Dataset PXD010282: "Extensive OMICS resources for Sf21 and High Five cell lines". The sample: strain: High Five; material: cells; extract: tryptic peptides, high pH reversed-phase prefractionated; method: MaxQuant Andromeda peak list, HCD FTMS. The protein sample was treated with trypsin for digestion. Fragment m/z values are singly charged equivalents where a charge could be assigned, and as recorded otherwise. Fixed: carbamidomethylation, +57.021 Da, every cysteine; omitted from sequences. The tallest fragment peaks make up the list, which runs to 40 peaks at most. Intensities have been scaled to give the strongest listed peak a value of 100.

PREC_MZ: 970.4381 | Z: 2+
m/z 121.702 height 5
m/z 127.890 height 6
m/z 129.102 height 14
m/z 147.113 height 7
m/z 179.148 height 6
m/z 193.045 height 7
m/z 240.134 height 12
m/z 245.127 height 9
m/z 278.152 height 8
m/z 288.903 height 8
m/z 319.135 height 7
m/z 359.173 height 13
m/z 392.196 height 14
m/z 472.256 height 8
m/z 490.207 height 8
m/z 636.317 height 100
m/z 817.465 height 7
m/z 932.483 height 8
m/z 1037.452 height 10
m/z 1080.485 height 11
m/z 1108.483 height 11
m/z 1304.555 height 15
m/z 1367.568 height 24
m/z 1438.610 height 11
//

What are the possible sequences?
KELMAMQAGNDDPFNMK, probability 99%

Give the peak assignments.
129.102 y1-18, 147.113 y1, 240.134 b2-18, 245.127 int(PF), 278.152 y2, 359.173 int(PFN), 392.196 y3, 636.317 y5, 1037.452 y9, 1108.483 y10, 1304.555 b12, 1367.568 y12, 1438.610 y13

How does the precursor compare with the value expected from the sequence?
With a calculated m/z of 970.4392, the error comes to -1.1 ppm.